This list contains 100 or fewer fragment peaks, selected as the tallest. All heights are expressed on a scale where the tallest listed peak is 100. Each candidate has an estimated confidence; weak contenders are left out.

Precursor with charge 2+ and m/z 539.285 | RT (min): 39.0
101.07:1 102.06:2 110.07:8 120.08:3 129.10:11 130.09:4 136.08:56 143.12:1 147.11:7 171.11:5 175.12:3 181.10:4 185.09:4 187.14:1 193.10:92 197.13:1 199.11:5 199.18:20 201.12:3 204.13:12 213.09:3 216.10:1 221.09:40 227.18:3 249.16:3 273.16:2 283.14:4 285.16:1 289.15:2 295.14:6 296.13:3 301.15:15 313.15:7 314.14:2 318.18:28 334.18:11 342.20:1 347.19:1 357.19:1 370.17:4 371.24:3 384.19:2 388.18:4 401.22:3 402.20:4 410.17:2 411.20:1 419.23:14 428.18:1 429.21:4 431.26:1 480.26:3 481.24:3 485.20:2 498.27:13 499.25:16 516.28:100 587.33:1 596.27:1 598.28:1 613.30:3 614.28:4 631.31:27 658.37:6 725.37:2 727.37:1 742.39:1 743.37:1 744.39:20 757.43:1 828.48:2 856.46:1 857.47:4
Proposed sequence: GYIIDPTNGK
Match probability: 0.99
Could also be: n/a
Chemical formula: C48H76N12O16; Source protein: DUF2147 domain-containing protein (FUT82_13195, A0A0B7GRJ3); Residues: 108-117; Measured neutral mass: 1076.555 Da; Residues whose order the peaks leave open: G1-Y2
Labelled peaks: 129.10 (y(1)-H2O), 130.09 (y(1)-NH3), 136.08 (Y immonium), 147.11 (y(1)), 171.11 (internal PT-CO), 181.10 (internal PT-H2O), 185.09 (internal DP-CO), 193.10 (a(2)), 199.11 (internal PT), 199.18 (internal II-CO), 204.13 (y(2)), 213.09 (internal DP), 216.10 (internal TN), 221.09 (b(2)), 227.18 (internal II), 295.14 (internal PTN-H2O), 296.13 (internal DPT-H2O), 301.15 (y(3)-NH3), 313.15 (internal PTN), 314.14 (internal DPT), 318.18 (y(3)), 334.18 (b(3)), 342.20 (internal IID), 370.17 (internal PTNG), 401.22 (y(4)-H2O), 402.20 (y(4)-NH3), 419.23 (y(4)), 428.18 (internal DPTN), 498.27 (y(5)-H2O), 499.25 (y(5)-NH3), 516.28 (y(5)), 613.30 (y(6)-H2O), 614.28 (y(6)-NH3), 631.31 (y(6)), 727.37 (y(7)-NH3), 742.39 (b(7)-H2O), 744.39 (y(7)), 857.47 (y(8))

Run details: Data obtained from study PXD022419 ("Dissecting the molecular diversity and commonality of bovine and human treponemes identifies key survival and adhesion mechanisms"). Sample conditions: material: cell pellet. Digestion: trypsin. Instrument = Q Exactive.